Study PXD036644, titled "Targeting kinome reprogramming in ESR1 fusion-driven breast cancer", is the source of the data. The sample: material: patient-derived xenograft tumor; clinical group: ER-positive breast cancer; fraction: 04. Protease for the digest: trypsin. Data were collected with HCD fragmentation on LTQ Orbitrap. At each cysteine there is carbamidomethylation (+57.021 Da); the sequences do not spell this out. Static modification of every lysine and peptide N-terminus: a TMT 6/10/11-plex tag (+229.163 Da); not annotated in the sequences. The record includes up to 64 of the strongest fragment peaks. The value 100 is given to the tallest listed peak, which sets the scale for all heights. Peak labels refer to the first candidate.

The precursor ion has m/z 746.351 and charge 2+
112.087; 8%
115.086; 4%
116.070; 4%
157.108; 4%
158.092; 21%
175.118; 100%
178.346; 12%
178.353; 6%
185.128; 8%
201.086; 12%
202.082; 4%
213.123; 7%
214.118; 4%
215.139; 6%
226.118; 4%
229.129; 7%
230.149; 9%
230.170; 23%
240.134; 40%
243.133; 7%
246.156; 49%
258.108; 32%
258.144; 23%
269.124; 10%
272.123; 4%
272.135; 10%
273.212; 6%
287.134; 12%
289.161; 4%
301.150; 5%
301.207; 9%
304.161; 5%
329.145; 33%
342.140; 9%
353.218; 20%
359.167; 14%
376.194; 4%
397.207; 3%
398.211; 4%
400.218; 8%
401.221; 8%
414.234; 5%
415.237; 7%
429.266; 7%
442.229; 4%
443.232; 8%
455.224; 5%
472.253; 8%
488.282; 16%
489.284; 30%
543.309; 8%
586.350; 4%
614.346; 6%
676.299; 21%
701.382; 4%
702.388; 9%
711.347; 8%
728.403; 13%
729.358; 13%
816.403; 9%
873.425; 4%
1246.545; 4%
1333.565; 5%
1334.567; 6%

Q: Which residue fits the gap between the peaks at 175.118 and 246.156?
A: With a residue mass of 71.037, alanine (A) matches the gap of 71.038.

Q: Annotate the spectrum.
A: 112.087 [R-17 immonium]; 157.108 [y1-18]; 158.092 [y1-17]; 175.118 [y1]; 229.129 [y2-17]; 230.170 [whole tag]; 246.156 [y2]; 273.212 [a1]; 301.207 [b1]; 429.266 [b2]; 543.309 [b3]; 586.350 [a4]; 614.346 [b4]; 676.299 [y7]; 701.382 [b5]; 816.403 [b6]; 873.425 [b7]; 1246.545 [b11]

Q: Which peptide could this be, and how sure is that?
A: AQNASDGNSGDAR
Posterior probability: 0.99
Could also be: n/a

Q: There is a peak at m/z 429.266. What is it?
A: m/z 429.266 is labelled b2, which refers to the first 2 residues (AQ), charge 1+.

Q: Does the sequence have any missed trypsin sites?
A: No, none.

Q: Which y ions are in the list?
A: y1, y2 and y7.

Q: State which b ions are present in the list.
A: b1, b2, b3, b4, b5, b6, b7 and b11.